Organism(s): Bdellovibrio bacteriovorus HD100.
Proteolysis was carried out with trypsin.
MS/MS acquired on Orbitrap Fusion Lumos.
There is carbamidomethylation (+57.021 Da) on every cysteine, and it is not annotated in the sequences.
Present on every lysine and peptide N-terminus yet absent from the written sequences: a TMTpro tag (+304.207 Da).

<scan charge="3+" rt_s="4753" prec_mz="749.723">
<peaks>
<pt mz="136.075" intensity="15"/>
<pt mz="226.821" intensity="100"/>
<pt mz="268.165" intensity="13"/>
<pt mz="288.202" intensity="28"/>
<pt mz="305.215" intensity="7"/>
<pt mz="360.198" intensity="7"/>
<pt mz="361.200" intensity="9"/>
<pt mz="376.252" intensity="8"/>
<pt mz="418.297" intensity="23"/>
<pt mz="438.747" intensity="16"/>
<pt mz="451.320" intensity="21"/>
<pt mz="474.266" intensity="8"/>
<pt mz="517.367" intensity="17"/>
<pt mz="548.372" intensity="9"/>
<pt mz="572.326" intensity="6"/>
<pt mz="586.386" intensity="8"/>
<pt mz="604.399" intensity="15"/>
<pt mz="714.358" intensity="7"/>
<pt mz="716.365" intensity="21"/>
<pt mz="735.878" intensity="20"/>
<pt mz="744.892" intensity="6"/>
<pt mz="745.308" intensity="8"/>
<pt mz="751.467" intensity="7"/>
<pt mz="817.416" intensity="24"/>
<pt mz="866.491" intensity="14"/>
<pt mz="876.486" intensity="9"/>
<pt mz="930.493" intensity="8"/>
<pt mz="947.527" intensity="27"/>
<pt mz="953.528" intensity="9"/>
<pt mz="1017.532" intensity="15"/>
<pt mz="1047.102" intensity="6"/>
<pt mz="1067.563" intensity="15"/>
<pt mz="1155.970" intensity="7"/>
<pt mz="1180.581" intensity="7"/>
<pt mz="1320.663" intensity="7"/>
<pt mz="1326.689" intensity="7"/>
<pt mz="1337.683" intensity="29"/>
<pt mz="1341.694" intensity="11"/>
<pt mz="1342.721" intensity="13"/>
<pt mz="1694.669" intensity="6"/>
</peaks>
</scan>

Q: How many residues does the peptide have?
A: Its length is 18 residues.

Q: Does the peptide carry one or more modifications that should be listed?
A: No, nothing to report.

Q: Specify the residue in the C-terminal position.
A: Arginine, R.

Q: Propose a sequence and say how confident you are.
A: LVSFDSNYSLTGANADIR
Reliability: 99%

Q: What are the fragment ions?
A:
m/z 288.20: y_2+
m/z 817.42: y_8+
m/z 418.30: b_1+
m/z 716.37: y_7+
m/z 517.37: b_2+
m/z 1017.53: y_10+
m/z 1067.56: b_7+
m/z 136.08: imm Y
m/z 604.40: b_3+
m/z 866.49: b_5+
m/z 953.53: b_6+
m/z 474.27: y_4+
m/z 930.49: y_9+
m/z 586.39: b_3-H2O+
m/z 751.47: b_4+
m/z 305.22: cleaved tag
m/z 1180.58: y_11+